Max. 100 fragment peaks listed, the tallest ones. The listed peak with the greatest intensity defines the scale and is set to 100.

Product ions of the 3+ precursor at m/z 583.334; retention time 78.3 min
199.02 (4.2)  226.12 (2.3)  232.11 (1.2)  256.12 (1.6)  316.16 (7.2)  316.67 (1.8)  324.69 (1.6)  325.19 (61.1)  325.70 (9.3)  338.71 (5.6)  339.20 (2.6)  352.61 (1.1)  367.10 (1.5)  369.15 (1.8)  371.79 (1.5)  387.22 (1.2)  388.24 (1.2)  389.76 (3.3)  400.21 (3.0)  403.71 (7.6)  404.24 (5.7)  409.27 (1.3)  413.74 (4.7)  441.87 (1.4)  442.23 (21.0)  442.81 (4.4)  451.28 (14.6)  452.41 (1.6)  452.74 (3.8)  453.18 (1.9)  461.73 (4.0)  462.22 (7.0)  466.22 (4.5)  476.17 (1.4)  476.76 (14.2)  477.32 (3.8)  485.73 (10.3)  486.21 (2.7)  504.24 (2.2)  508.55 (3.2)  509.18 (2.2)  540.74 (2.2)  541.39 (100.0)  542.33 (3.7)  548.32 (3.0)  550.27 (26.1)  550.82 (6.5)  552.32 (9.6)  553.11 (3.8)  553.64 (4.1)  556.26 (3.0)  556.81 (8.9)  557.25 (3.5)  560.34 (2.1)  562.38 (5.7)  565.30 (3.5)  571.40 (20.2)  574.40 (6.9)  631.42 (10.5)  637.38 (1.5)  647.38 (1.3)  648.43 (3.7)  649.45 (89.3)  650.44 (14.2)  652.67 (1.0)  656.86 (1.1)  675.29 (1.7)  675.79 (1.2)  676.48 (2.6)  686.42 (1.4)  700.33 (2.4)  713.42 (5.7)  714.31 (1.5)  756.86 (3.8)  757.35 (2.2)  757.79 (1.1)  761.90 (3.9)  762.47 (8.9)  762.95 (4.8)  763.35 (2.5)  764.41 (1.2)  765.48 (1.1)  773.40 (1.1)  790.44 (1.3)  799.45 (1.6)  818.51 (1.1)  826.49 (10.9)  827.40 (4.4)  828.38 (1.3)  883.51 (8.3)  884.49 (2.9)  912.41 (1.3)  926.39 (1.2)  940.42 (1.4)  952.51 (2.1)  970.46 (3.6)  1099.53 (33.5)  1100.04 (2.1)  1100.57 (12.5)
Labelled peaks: 451.28 y1 +K(+304.21), 226.12 y1++, 552.32 y2 +T, 649.45 y3 +P, 325.19 y3++, 389.76 y4++ +E, 461.73 y6++ +GS, 713.42 b3 +(+304.21)-NFF, 826.49 b4 +L, 883.51 b5 +G, 442.23 b5++, 970.46 b6 +S, 485.73 b6++, 1099.53 b7 +E, 550.27 b7++, 631.42 y3-H2O, 548.32 b2-H2O, 952.51 b6-H2O, 476.76 b6-H2O++, 541.39 b7-H2O++, 452.41 y1 iso1, 650.44 y3 iso1, 714.31 b3 iso1, 827.40 b4 iso1, 884.49 b5 iso1
Proposed peptide: (+304.21)-NFFLGSEPTK(+304.21)
Match confidence: 0.99
Mods: a TMTpro tag on the N-terminus and a TMTpro tag on K10; Monoisotopic mass: 1746.9802 Da; Share of listed intensity explained: 65%; Cleavages seen: 7 of 9; Protein match: Inositol transport system ATP-binding protein (KY5_6628, A0A291QJG4); Position in protein: 115-124; Residues whose order the peaks leave open: N1-F3

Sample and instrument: The analysed material came from Streptomyces formicae. Sample conditions: material: whole-cell biomass; medium: SFM agar; time: 5 days growth. Digestion: trypsin. Acquired on Orbitrap Eclipse with CID. Fragment m/z values are accurate only to about 0.5.